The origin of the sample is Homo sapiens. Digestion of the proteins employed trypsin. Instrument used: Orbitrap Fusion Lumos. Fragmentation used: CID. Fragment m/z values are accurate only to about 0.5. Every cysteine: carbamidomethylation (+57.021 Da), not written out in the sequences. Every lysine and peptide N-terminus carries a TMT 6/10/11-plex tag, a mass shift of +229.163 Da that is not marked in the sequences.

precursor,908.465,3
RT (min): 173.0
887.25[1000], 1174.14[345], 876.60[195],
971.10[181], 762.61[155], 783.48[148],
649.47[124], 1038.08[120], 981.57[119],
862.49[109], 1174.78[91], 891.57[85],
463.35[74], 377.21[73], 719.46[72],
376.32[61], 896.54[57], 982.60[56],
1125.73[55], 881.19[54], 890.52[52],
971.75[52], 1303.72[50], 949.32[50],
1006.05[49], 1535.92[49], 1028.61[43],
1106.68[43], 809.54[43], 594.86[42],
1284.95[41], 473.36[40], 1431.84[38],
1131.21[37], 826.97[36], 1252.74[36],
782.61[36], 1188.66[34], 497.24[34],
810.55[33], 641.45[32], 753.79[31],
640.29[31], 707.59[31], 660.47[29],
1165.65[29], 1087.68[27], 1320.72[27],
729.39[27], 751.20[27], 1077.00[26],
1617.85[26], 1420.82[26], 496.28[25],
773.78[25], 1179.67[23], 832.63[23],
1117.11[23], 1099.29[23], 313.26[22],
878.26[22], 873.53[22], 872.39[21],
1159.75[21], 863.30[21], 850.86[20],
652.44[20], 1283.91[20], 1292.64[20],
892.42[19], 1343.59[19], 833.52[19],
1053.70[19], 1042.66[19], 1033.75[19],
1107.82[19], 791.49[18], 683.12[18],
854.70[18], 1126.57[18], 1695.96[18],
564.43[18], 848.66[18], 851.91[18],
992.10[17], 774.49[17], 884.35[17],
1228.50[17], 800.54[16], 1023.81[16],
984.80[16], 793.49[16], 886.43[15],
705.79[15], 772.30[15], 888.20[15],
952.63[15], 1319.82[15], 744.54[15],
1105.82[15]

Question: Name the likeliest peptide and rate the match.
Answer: M[+15.9949]PPPDLPLWQDCHELWSK, probability 0.99

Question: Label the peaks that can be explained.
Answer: y1+ at 376.32, b1+ at 377.21, y2+ at 463.35, y7++ at 594.86, y3+ at 649.47, y4+ at 762.61, b5+ at 783.48, y10++ at 809.54, y5-H2O+ at 873.53, y5+ at 891.57, y5+ isotope at 892.42, b6+ at 896.54, y13++ at 971.10, b14++ at 981.57, b15++ at 1038.08, y15++ at 1077.00, b8+ at 1106.68, b8+ isotope at 1107.82, y16++ at 1125.73, b16++ at 1131.21, y17++ at 1174.14, b17++ at 1174.78, y7+ at 1188.66, y8+ at 1303.72, b10+ at 1420.82, y9+ at 1431.84, b11+ at 1535.92, y10+ at 1617.85

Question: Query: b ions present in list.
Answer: b1, b5, b6, b8, b10, b11, b14, b15, b16 and b17.

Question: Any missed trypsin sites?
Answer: None were missed.

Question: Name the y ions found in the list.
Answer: y1, y2, y3, y4, y5, y7, y8, y9, y10, y13, y15, y16 and y17.

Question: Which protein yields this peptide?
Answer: Cyclin-dependent kinase 13 (CDK13, Q14004), residues 1006 to 1023.